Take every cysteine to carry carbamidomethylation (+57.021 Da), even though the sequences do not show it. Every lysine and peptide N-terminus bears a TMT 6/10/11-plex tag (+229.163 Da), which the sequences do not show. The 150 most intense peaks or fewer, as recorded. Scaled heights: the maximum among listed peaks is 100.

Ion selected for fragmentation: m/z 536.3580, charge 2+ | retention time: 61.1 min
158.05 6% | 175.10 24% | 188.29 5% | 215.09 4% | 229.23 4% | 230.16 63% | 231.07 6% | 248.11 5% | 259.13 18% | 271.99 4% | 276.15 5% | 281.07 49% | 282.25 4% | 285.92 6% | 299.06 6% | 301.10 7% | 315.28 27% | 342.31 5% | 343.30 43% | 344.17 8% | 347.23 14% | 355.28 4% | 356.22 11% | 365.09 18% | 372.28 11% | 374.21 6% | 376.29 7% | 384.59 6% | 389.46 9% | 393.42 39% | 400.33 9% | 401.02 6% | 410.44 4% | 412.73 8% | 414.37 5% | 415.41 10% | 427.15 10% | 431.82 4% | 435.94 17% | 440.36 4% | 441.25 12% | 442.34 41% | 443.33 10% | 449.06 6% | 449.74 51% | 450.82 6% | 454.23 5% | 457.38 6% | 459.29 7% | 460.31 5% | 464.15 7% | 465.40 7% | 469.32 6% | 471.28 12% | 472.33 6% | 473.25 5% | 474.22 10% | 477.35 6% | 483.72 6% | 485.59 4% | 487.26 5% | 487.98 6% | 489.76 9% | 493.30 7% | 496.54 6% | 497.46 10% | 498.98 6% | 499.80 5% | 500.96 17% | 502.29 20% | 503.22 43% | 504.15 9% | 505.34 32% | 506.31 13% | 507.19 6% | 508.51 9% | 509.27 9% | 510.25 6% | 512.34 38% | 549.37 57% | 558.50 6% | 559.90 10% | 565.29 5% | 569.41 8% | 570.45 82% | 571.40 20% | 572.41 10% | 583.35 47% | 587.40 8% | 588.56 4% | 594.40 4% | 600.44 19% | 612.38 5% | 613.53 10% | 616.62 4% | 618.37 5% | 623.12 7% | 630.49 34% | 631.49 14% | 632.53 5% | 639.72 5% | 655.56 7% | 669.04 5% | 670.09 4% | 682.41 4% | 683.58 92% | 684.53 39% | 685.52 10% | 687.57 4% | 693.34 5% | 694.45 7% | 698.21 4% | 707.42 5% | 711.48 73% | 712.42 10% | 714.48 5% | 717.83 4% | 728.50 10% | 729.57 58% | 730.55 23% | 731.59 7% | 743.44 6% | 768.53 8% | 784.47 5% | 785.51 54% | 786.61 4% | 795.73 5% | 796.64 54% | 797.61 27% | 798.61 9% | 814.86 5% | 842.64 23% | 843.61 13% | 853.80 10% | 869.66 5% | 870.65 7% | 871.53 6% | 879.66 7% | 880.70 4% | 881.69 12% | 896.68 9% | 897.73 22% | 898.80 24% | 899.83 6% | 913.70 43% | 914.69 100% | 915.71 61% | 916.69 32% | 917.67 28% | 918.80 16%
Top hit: LVQLLTR [very high]
Mass error: -0.0 ppm
Matched intensity: 29%
Observed mass: 1070.701 Da
Peaks accounted for:
y1 175.10
y2 276.15
a1 315.28
b1 343.30
y3-NH3 372.28
y3 389.46
a2 414.37
b2 442.34
b2+i 443.33
y4 502.29
b3 570.45
b3+i 571.40
y5 630.49
y5+i 631.49
b4 683.58
b4+i 684.53
y6 729.57
y6+i 730.55
b5 796.64
b5+i 797.61
b6-H2O 879.66
b6 897.73

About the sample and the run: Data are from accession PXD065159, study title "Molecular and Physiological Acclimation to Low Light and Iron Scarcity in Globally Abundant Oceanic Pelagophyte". Sample origin: Pelagomonas calceolata. Conditions of this sample: strain: CCMP1756; material: cells; medium: Aquil synthetic seawater; mixed conditions: iron replete, deplete and resupply at high and low light, day and night, plus pooled reference; fraction: 4. Digestion of the proteins employed trypsin. Instrument used: LTQ Orbitrap Velos. Fragmentation used: CID. Fragment tolerance: 0.5 m/z.